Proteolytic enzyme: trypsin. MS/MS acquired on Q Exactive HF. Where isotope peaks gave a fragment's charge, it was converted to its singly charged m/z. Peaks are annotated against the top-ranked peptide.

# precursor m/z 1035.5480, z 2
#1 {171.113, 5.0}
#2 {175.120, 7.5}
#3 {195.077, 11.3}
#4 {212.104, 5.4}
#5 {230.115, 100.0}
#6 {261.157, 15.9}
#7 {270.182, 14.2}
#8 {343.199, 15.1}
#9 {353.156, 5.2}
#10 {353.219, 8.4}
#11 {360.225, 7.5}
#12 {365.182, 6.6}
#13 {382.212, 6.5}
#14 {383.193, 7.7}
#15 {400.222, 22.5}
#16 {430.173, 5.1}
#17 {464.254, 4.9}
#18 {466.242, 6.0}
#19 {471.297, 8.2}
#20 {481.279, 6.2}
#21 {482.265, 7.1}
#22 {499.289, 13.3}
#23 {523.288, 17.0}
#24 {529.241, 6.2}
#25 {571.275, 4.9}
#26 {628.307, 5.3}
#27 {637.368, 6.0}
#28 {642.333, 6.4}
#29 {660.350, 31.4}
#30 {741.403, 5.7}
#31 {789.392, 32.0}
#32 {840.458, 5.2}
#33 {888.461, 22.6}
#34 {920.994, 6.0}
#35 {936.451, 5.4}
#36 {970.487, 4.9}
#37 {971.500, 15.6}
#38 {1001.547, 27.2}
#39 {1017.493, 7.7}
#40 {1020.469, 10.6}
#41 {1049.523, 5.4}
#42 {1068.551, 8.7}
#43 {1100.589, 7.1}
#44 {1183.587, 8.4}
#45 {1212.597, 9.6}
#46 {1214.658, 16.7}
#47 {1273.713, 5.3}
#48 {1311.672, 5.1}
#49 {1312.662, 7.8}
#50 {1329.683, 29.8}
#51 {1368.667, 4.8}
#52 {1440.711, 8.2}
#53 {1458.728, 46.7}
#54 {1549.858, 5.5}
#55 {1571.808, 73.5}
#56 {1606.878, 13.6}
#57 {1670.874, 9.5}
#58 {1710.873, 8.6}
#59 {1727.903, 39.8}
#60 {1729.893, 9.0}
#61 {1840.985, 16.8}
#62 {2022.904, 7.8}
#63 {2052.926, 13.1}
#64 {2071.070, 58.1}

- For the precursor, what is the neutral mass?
  A neutral mass of 2069.081 Da follows from (m/z − 1.00728) × 2.

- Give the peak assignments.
  261.157 y2 +NK, 360.225 y3 +V, 523.288 y4 +Y, 660.350 y5 +H, 789.392 y6 +E, 888.461 y7 +V, 1001.547 y8 +L, 1214.658 y10 +NV, 1329.683 y11 +D, 1458.728 y12 +E, 1571.808 y13 +L, 1670.874 y14 +V, 1727.903 y15 +G, 1840.985 y16 +I, 920.994 y16²⁺, 230.115 b2 +TQ, 343.199 b3 +I, 400.222 b4 +G, 499.289 b5 +V, 970.487 b9, 1710.873 b15, 1311.672 y11-H2O, 1312.662 y11-NH3, 1440.711 y12-H2O, 212.104 b2-H2O, 382.212 b4-H2O, 383.193 b4-NH3, 481.279 b5-H2O, 482.265 b5-NH3, 471.297 a5, 171.113 internal-IG, 270.182 internal-IGV, 430.173 internal-EHY, 529.241 internal-VEHY

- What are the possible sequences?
  TQIGVLEDNVLVEHYVNK (99%)

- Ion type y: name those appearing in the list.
  y2, y3, y4, y5, y6, y7, y8, y10, y11, y12, y13, y14, y15 and y16.